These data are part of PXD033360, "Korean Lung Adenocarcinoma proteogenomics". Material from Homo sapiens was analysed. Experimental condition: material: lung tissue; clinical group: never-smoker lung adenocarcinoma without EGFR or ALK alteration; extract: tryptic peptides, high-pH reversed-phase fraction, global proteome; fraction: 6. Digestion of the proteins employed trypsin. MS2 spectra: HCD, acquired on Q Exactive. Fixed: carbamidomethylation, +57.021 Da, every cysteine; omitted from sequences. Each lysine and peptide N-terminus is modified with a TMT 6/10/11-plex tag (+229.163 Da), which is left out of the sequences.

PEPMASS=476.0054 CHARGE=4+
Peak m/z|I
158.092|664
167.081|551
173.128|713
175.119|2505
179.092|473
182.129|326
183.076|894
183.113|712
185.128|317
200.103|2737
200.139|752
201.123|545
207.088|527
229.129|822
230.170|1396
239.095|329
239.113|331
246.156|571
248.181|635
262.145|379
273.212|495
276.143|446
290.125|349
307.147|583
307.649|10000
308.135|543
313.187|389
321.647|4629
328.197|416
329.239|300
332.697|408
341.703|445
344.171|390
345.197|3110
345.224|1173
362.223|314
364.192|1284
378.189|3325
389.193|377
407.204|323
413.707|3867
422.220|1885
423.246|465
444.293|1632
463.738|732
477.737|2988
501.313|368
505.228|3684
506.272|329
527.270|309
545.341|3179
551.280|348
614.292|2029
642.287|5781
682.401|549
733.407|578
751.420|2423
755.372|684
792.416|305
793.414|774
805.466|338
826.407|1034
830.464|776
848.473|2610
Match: DCHLAQVPS(-18.01)HTVVAR (prob. 90%)
PTMs: dehydration on S9 | Molecular formula: C79[13C]4H134N25[15N]O23S | Calculated mass: 1899.9940 Da | Share of listed intensity explained: 72% | Cleavages seen: 14 of 14 | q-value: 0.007 | Organism: Homo sapiens | Measured neutral mass: 1899.992 Da | Residues whose order the peaks leave open: none
Ions assigned:
158.092: y1-NH3
167.081: internal PS(-18.01)
173.128: internal TV-CO
175.119: y1
179.092: internal S(-18.01)H-CO
183.113: internal TV-H2O
185.128: internal LA
200.103: internal AQ
201.123: internal TV
207.088: internal S(-18.01)H
229.129: y2-NH3
230.170: tag ion
239.113: internal HT
246.156: y2
290.125: internal S(-18.01)HT-H2O
308.135: internal S(-18.01)HT
313.187: internal LAQ
321.647: b3²⁺
328.197: y3-NH3
332.697: y6-H2O²⁺
341.703: y6²⁺
345.197: b1
345.224: y3
378.189: b4²⁺
407.204: internal S(-18.01)HTV
413.707: b5²⁺
444.293: y4
477.737: b6²⁺
505.228: b2
527.270: b7²⁺
545.341: y5
614.292: a3
642.287: b3
682.401: y6
733.407: y7-H2O
751.420: y7
755.372: b4
826.407: b5
830.464: y8-H2O
848.473: y8